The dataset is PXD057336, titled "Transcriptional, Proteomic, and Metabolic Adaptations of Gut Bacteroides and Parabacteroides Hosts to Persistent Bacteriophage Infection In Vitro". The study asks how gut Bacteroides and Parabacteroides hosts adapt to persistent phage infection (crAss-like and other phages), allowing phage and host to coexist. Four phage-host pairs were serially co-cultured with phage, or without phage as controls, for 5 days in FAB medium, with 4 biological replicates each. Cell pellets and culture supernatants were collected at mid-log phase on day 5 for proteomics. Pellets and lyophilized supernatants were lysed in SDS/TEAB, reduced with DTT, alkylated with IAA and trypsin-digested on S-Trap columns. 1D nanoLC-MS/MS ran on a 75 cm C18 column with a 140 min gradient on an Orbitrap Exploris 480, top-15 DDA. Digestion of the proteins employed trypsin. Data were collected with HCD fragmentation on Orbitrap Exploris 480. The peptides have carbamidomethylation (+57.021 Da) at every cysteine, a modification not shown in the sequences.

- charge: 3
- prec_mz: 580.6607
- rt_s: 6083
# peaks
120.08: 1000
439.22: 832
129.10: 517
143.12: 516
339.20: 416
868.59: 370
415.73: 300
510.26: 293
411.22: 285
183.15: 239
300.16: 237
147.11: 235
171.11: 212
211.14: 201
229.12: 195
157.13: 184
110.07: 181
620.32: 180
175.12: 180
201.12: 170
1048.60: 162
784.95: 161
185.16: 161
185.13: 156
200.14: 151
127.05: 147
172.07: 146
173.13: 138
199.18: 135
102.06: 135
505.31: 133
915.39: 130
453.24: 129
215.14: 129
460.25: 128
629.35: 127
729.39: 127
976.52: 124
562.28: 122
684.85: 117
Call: GNFDTSHIPLILLTAK, tentative
Assignments:
* 120.08 = F immonium
* 129.10 = y1-H2O
* 868.59 = y8
* 147.11 = y1
* 110.07 = H immonium
* 201.12 = y2-NH3
* 784.95 = y14²⁺
* 200.14 = y2-H2O
* 172.07 = b2